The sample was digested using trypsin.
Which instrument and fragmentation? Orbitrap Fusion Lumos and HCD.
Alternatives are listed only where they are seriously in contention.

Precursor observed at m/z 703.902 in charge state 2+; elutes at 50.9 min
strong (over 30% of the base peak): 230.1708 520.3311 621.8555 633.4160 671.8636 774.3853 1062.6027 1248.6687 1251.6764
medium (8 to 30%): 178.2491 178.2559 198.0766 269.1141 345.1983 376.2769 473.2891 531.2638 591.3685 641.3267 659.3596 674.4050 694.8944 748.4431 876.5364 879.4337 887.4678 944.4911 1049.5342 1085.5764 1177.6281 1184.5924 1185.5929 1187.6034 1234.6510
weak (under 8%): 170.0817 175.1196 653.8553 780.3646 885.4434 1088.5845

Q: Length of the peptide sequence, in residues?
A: It has 9 residues.

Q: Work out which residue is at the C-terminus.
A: Residue: lysine (K).

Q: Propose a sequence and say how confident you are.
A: DGEK(tmt)DLGSK(tmt) 99%

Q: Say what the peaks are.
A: 230.1708 cleaved tag | 376.2769 y1+ | 520.3311 y3+ | 633.4160 y4+ | 659.3596 b4+ | 694.8944 precursor-H2O++ | 748.4431 y5+ | 774.3853 b5+ | 887.4678 b6+ | 944.4911 b7+

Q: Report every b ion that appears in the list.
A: b4, b5, b6 and b7.